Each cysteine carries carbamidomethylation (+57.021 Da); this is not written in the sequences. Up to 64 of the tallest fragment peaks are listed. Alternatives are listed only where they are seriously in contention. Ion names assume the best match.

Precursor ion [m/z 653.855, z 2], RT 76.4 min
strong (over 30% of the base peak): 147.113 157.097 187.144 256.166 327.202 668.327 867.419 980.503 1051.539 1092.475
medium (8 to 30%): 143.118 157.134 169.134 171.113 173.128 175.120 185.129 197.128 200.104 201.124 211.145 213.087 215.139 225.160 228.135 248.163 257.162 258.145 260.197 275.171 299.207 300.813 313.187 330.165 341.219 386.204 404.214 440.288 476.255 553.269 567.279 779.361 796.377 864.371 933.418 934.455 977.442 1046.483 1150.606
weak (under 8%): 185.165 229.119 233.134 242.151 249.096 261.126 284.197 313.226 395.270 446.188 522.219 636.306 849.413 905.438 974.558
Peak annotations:
147.113	y1
275.171	y2
404.214	y3
567.279	y4
668.327	y5
796.377	y6
867.419	y7
980.503	y8
1051.539	y9
1150.606	y10
157.097	b2
256.166	b3
327.202	b4
440.288	b5
257.162	y2-H2O
258.145	y2-NH3
386.204	y3-H2O
779.361	y6-NH3
849.413	y7-H2O
299.207	a4
143.118	internal-VA-CO
157.134	internal-AL-CO
171.113	internal-VA
185.129	internal-AL
200.104	internal-AQ
284.197	internal-VAL
313.187	internal-LAQ
522.219	internal-QTYE
Best hit: GVVALAQTYEQK
Chance of being right: 0.99
Alternatives: -
PTMs: none
Formula: C58H95N15O19
Share of listed intensity explained: 57%
Bonds covered: 10 of 11
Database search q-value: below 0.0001
Neutral mass: 1305.695 Da
Looks chimeric with: TIDLCNNPMTK, 2+, precursor 653.81. Ions: b2 215.139, y2 248.163, b3 330.165, y4 476.255, y7 864.371, y9 1092.475

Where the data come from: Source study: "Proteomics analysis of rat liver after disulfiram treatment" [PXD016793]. Sample source (organism): Rattus norvegicus. Sample details: strain: Sprague-Dawley; material: liver; treatment: none (standard diet alone); dose: 0 mg/kg body weight; medium: standard diet; time: 12 weeks. Digestion protease: trypsin. Mass spectrometer: Q Exactive. Fragmentation method: HCD.